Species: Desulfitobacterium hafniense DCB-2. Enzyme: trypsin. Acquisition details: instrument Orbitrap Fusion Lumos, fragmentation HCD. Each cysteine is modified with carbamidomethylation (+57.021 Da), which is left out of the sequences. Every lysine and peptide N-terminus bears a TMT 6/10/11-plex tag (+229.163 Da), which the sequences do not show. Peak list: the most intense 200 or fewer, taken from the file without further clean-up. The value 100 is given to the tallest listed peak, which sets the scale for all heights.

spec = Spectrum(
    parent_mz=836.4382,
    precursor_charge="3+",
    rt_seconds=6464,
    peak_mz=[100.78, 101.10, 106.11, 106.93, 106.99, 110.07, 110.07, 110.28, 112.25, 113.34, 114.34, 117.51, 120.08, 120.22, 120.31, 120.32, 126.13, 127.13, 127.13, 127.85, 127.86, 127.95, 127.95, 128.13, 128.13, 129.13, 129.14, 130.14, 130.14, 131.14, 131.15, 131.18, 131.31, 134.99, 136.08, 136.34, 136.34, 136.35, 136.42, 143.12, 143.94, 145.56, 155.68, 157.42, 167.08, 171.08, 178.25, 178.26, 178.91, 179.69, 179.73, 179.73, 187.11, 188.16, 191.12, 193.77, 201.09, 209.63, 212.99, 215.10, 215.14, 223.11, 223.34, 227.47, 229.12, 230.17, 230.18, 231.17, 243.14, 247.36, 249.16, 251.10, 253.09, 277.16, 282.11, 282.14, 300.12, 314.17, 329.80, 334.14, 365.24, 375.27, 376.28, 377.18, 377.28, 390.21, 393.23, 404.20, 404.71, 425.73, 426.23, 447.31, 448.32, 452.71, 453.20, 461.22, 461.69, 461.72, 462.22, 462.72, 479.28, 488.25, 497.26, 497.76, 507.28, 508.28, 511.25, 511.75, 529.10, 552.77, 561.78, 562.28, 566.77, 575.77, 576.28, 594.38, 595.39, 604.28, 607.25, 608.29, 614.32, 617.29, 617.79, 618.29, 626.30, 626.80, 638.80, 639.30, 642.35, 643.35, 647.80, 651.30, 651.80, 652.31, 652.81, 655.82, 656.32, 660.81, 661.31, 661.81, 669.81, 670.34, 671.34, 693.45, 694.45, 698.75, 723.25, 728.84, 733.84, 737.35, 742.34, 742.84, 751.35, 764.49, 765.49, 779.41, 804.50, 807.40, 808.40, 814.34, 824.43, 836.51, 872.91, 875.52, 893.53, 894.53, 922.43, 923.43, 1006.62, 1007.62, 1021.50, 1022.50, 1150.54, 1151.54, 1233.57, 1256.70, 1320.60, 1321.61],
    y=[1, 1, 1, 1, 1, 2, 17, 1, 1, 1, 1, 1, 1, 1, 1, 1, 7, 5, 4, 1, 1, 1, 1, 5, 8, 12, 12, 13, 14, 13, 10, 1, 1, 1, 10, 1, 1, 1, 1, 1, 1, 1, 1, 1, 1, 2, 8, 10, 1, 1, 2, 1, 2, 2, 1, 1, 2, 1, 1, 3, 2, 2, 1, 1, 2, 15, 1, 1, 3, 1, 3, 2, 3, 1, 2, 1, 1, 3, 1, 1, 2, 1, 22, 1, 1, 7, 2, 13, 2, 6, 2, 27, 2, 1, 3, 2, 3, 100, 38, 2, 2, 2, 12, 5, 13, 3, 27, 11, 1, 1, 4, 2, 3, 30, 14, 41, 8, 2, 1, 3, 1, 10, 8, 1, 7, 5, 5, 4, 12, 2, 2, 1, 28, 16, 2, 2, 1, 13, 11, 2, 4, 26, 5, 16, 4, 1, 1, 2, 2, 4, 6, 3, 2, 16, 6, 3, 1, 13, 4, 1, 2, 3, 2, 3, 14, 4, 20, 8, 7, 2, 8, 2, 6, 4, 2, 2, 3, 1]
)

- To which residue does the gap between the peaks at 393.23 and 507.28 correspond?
  The spacing of 114.05 matches asparagine (N), whose residue mass is 114.04.

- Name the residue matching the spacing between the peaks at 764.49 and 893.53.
  A residue mass of 129.04, that of glutamate (E), matches the observed gap of 129.04.

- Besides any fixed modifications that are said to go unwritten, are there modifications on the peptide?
  No.

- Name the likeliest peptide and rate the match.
  YNYHDVETSYLEAVFAK
Certainty: 99%

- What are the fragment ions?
  imm. H	110.07
imm. F	120.08
tag reporter	126.13
tag reporter	127.13
tag reporter	127.13
tag reporter	128.13
tag reporter	128.13
tag reporter	129.13
tag reporter	129.14
tag reporter	130.14
tag reporter	130.14
tag reporter	131.14
tag reporter	131.15
imm. Y	136.08
int DV-CO	187.11
int EA	201.09
int DV	215.10
int LE-CO	215.14
int SY-CO	223.11
int VE	229.12
intact tag	230.17
intact tag M+1	231.17
int LE	243.14
int YL-CO	249.16
int SY	251.10
int HD	253.09
int YL	277.16
int LEA	314.17
a1	365.24
y1	376.28
y1 M+1	377.28
b1	393.23
b4^2	404.20
b4^2 M+1	404.71
y2	447.31
y2 M+1	448.32
b5-H2O^2	452.71
b5-NH3^2	453.20
b5^2	461.72
b5^2 M+1	462.22
b5^2 M+2	462.72
a2	479.28
b2	507.28
b2 M+1	508.28
b6^2	511.25
b6^2 M+1	511.75
b7-H2O^2	566.77
b7^2	575.77
b7^2 M+1	576.28
y3	594.38
y3 M+1	595.39
b8-H2O^2	617.29
b8-H2O^2 M+1	617.79
b8-H2O^2 M+2	618.29
b8^2	626.30
b8^2 M+1	626.80
a3	642.35
a3 M+1	643.35
b9-H2O^2	660.81
b9-H2O^2 M+1	661.31
b9-H2O^2 M+2	661.81
b9^2	669.81
b3	670.34
b3 M+1	671.34
y4	693.45
y4 M+1	694.45
b10-H2O^2	742.34
b10-H2O^2 M+1	742.84
b10^2	751.35
y5	764.49
y5 M+1	765.49
a4	779.41
b4	807.40
b4 M+1	808.40
y6-H2O	875.52
y6	893.53
y6 M+1	894.53
b5	922.43
b5 M+1	923.43
y7	1006.62
y7 M+1	1007.62
b6	1021.50
b6 M+1	1022.50
b7	1150.54
b7 M+1	1151.54
b8-H2O	1233.57
y9	1256.70
b9-H2O	1320.60
b9-H2O M+1	1321.61